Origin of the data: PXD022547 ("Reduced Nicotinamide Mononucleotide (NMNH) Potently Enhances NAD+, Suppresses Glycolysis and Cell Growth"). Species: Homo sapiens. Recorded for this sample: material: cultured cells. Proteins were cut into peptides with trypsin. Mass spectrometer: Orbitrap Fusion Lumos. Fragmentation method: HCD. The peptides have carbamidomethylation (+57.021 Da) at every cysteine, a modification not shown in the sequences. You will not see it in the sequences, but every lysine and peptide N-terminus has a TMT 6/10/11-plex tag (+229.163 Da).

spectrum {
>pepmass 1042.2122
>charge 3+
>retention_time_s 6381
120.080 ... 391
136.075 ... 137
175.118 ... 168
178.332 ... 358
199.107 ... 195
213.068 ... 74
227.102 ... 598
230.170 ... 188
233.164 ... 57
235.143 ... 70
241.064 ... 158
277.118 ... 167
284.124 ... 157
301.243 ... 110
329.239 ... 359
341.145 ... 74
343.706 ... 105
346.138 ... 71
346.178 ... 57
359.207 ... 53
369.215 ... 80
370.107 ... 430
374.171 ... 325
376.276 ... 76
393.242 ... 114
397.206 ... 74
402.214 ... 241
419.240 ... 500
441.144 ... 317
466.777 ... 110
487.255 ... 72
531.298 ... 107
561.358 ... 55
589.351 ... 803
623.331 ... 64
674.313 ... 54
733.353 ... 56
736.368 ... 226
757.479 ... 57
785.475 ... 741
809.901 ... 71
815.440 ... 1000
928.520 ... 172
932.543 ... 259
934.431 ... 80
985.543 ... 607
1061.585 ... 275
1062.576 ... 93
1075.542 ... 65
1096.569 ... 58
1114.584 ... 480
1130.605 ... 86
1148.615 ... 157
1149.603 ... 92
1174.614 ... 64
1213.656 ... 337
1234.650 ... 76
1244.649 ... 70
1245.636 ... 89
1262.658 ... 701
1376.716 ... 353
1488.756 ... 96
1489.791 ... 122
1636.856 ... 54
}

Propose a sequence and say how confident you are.
VPYPVFESNPEFLYVEGLPEGIPFR (0.99)

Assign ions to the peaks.
y_1 +R (175.118) | y_3 +PF (419.240) | y_7 (815.440) | y_8 +L (928.520) | y_9 +G (985.543) | y_10 +E (1114.584) | y_11 +V (1213.656) | y_12 +Y (1376.716) | y_13 +L (1489.791) | y_14 +F (1636.856) | b_1 +V (329.239) | b_3 +PY (589.351) | b_5 +PV (785.475) | b_6 +F (932.543) | b_7 +E (1061.585) | b_8 +S (1148.615) | b_9 +N (1262.658) | b_11 +PE (1488.756) | y_3-NH3 (402.214) | y_10-H2O (1096.569) | b_8-H2O (1130.605) | b_9-H2O (1244.649) | b_9-NH3 (1245.636) | a_1 (301.243) | a_3 (561.358) | a_5 (757.479) | internal-PE-CO (199.107) | internal-PE (227.102) | internal-FE (277.118) | internal-PEG (284.124) | internal-NPE (341.145) | internal-PEF (374.171) | internal-EGLP (397.206) | internal-PEFL (487.255) | internal-PVFESN (674.313) | internal-PYPVFE (733.353) | Imm-F (120.080) | Imm-Y (136.075) | whole tag (230.170)

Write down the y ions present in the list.
y1, y3, y7, y8, y9, y10, y11, y12, y13 and y14.

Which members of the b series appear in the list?
b1, b3, b5, b6, b7, b8, b9 and b11.

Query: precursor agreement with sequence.
Calculation gives m/z 1042.2126, hence an error of -0.4 ppm.

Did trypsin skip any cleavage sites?
No missed cleavages.